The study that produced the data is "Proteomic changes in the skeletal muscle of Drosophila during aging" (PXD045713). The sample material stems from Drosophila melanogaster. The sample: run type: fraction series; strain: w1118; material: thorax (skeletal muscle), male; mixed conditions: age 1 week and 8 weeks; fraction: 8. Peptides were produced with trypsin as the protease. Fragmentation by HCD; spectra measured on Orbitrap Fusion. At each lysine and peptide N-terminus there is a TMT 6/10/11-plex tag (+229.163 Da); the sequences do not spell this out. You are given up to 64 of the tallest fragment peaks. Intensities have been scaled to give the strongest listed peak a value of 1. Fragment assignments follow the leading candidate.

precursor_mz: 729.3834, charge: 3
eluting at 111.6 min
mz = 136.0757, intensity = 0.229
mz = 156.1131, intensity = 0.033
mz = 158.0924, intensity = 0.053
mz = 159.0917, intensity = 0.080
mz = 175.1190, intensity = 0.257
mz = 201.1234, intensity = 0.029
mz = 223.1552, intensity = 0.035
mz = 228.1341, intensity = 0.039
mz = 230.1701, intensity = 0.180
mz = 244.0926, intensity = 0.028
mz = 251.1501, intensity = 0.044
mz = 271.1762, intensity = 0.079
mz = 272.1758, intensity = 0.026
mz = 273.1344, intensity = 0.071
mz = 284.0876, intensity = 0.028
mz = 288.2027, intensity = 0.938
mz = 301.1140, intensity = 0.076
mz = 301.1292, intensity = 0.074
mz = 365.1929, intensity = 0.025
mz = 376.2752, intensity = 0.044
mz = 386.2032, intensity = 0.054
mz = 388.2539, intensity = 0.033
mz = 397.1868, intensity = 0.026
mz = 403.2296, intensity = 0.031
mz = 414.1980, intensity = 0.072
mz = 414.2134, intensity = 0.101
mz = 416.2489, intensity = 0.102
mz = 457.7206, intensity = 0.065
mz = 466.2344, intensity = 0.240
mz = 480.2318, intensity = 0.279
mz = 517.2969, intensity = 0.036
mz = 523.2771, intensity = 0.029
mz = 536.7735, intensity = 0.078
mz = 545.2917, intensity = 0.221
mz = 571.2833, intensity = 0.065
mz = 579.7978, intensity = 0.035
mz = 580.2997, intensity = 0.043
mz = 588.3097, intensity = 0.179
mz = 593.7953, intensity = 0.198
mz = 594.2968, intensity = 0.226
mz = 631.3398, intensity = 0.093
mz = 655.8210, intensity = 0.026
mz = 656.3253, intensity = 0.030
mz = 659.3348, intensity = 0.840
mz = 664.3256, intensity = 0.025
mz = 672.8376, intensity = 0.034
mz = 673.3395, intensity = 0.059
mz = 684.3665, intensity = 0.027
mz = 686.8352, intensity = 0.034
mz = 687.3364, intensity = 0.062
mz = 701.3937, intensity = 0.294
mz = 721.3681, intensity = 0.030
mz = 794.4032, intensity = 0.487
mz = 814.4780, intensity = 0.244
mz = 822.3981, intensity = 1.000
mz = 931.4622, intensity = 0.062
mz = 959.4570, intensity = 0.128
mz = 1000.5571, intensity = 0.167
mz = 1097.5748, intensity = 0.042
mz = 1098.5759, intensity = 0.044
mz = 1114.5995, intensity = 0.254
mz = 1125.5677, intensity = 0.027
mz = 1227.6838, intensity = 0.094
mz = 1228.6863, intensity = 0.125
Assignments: 136.0757 (immonium Y), 158.0924 (y1-NH3), 159.0917 (immonium W), 175.1190 (y1), 223.1552 (internal HL-CO), 228.1341 (internal LN), 230.1701 (intact tag), 244.0926 (internal EN), 251.1501 (internal HL), 271.1762 (y2-NH3), 273.1344 (internal YH-CO), 288.2027 (y2), 301.1140 (internal GQD), 301.1292 (internal YH), 365.1929 (internal HLN), 386.2032 (y3-NH3), 388.2539 (a1), 403.2296 (y3), 414.1980 (internal LGQD), 414.2134 (internal YHL), 416.2489 (b1), 480.2318 (b5^2), 517.2969 (a2), 536.7735 (b6^2), 545.2917 (b2), 571.2833 (y5-NH3), 588.3097 (y5), 593.7953 (b7^2), 594.2968 (b7^2+i), 631.3398 (a3), 659.3348 (b3), 684.3665 (y6-NH3), 686.8352 (b8^2), 701.3937 (y6), 794.4032 (a4), 814.4780 (y7), 822.3981 (b4), 931.4622 (a5), 959.4570 (b5), 1000.5571 (y8), 1097.5748 (y9-NH3), 1098.5759 (y9-NH3+i), 1114.5995 (y9), 1227.6838 (y10), 1228.6863 (y10+i)
Candidate sequences:
1. WENYHLNWLLGQDIR: 0.99
Modified residues: only the fixed ones | Explained intensity: 90% | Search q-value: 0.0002 | Stretches of unproven order: G11-Q12